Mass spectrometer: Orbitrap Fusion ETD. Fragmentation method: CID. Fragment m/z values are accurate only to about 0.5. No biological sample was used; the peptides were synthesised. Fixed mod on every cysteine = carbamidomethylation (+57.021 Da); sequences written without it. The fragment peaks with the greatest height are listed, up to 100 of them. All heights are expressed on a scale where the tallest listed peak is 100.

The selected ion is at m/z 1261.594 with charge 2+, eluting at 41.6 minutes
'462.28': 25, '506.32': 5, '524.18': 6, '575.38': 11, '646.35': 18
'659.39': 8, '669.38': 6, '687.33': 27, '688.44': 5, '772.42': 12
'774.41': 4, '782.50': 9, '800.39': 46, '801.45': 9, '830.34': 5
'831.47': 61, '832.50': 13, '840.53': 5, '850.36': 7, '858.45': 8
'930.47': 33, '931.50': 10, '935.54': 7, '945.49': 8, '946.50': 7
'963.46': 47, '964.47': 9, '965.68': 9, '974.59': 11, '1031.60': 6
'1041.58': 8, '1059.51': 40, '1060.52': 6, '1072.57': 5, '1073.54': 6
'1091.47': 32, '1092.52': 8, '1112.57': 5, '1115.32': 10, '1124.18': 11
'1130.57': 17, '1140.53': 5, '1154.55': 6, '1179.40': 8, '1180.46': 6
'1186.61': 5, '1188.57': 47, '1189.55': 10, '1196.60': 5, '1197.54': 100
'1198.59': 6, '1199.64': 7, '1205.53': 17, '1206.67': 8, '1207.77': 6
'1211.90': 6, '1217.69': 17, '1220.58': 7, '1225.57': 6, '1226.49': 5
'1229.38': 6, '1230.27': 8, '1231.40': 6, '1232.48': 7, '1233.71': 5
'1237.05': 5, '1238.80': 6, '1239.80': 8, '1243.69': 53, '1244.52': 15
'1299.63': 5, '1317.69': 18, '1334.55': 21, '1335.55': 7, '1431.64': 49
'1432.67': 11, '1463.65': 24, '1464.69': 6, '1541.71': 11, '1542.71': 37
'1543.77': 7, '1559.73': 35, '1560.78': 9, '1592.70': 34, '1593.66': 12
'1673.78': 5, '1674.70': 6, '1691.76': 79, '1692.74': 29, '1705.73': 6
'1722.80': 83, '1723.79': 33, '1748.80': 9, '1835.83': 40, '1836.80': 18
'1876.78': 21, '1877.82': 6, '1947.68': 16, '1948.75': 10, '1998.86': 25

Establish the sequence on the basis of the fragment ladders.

Taking the precursor at m/z 1261.594 with its charge of 2+, we get a neutral mass of 2521.173 Da.

y ladder from the C-terminus, baseline water + proton = 19.018:
y? 462.28: +443.26 = a gap, left open
y? 575.38: +113.10 = L/I
y? 646.35: +70.97 = A
y? 774.41: +128.06 = K/Q
y? 831.47: +57.06 = G
y? 930.47: +99.00 = V
y? 1059.51: +129.04 = E
y? 1188.57: +129.06 = E
y? 1317.69: +129.12 = E
y? 1431.64: +113.95 = N
y? 1559.73: +128.09 = K/Q
y? 1722.80: +163.07 = Y
y? 1835.83: +113.03 = L/I
y? 1998.86: +163.03 = Y
Subtracting the last y ion from MH+: 523.32 = a gap, left open

b ions, from the N-terminus, starting at a proton (1.007):
b? 524.18: +523.17 = a gap, left open
b? 687.33: +163.15 = Y
b? 800.39: +113.06 = L/I
b? 963.46: +163.07 = Y
b? 1091.47: +128.01 = K/Q
b? 1205.53: +114.06 = N
b? 1334.55: +129.02 = E
b? 1463.65: +129.10 = E
b? 1592.70: +129.05 = E
b? 1691.76: +99.06 = V
b? 1748.80: +57.04 = G
b? 1876.78: +127.98 = K/Q

That gives <523.17>YLY(K/Q)NEEEVG(K/Q)AL<443.26>; these steps do not settle the rest. Read L as L or I.

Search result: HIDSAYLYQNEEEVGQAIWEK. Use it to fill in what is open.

Gap 523.17 -> HIDSA (523.239)
Gap 443.26 -> WEK (443.217)
The whole peptide comes to 2521.176 Da, against 2521.173 measured.

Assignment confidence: very strong, 99%
Peak assignments: 1722.80: y14, 1691.76: b14, 831.47: y7, 1431.64: y12, 1188.57: y10, 963.46: b8, 800.39: b7, 1835.83: y15, 1059.51: y9, 1542.71: y13-NH3, 1559.73: y13, 1592.70: b13, 930.47: y8, 1723.79: y14 iso1, 1091.47: b9, 1692.74: b14 iso1, 687.33: b6, 1998.86: y16, 462.28: y3, 1463.65: b12, 1876.78: b16, 1334.55: b11, 1317.69: y11, 1836.80: y15 iso1, 646.35: y5, 1205.53: b10, 832.50: y7 iso1, 772.42: a7, 1593.66: b13 iso1, 974.59: b17 2+, 1124.18: b19 2+, 1432.67: y12 iso1, 1541.71: y13-H2O, 575.38: y4, 1189.55: y10 iso1, 931.50: y8 iso1, 801.45: b7 iso1, 1748.80: b15, 782.50: b7-H2O, 1560.78: y13 iso1, 964.47: b8 iso1, 1041.58: y9-H2O, 659.39: y11 2+ or a6, 1092.52: b9 iso1, 945.49: b8-H2O, 1206.67: b10 iso1, 935.54: a8, 1543.77: y13-NH3 iso1, 1335.55: b11 iso1, 1877.82: b16 iso1, 1464.69: b12 iso1, 1073.54: b9-H2O, 1674.70: b14-NH3, 669.38: b6-H2O, 524.18: b5, 1060.52: y9 iso1, 1705.73: y14-NH3, 506.32: b5-H2O, 1673.78: b14-H2O, 688.44: b6 iso1, 1299.63: y11-H2O, 774.41: y6